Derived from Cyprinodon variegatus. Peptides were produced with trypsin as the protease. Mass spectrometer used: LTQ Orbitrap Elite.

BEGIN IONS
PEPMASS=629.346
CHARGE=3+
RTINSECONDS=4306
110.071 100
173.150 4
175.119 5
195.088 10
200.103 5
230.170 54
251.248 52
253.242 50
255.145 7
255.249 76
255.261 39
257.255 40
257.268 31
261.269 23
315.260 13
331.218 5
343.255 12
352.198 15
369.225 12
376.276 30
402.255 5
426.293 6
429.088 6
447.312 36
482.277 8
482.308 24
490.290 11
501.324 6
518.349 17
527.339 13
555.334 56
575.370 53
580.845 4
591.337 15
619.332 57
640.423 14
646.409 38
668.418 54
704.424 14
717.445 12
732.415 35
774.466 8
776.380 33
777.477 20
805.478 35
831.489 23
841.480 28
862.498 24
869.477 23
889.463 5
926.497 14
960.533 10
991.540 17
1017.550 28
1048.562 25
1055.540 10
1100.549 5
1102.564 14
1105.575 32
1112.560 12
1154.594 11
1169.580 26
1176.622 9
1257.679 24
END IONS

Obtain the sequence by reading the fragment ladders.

At charge 3+, a precursor m/z of 629.346 gives a neutral mass of 1885.016 Da.

y ions: C-terminus first, starting mass water plus a proton (19.018):
y1 376.276: +357.258 = K(+229.16)
y2 447.312: +71.036 = A
y3 518.349: +71.037 = A
y4 575.370: +57.021 = G
y5 646.409: +71.039 = A
y6 717.445: +71.036 = A
y7 774.466: +57.021 = G
y8 831.489: +57.023 = G
y9 960.533: +129.044 = E
y10 1017.550: +57.017 = G
From the last y ion up to MH+: 868.47 = an open gap

b fragments, read from the N-terminus, starting with one proton (1.007):
b1 343.255: +342.248 = L/I with the terminal +229.16
b2 490.290: +147.035 = M(+15.99)
b3 619.332: +129.042 = E
b4 732.415: +113.083 = L/I
b5 869.477: +137.062 = H
b6 926.497: +57.020 = G
b7 1055.540: +129.043 = E
b8 1112.560: +57.020 = G
b9 1169.580: +57.020 = G

So the match is (+229.16)-LM(+15.99)ELHGEGGAAGAAK(+229.16), and its mass works out to 1885.013 Da. The mass differences alone cannot distinguish L from I.

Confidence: confident, 99%
What each peak is: [(110.071, "imm(H)"), (619.332, "b3+"), (555.334, "b3-CH4SO+"), (668.418, "b4-CH4SO+"), (230.170, "cleaved tag"), (575.370, "y4+"), (646.409, "y5+"), (447.312, "y2+"), (732.415, "b4+"), (805.478, "b5-CH4SO+"), (376.276, "y1+"), (841.480, "a5+"), (1017.550, "y10+"), (1169.580, "b9+"), (1048.562, "b8-CH4SO+"), (862.498, "b6-CH4SO+"), (831.489, "y8+"), (869.477, "b5+"), (518.349, "y3+"), (991.540, "b7-CH4SO+"), (591.337, "a3+"), (704.424, "a4+"), (926.497, "b6+"), (315.260, "a1+"), (1112.560, "b8+"), (717.445, "y6+"), (343.255, "b1+"), (490.290, "b2+"), (960.533, "y9+"), (1055.540, "b7+"), (1176.622, "b10-CH4SO+"), (774.466, "y7+"), (426.293, "b2-CH4SO+"), (501.324, "y3-NH3+"), (200.103, "internal GAA")]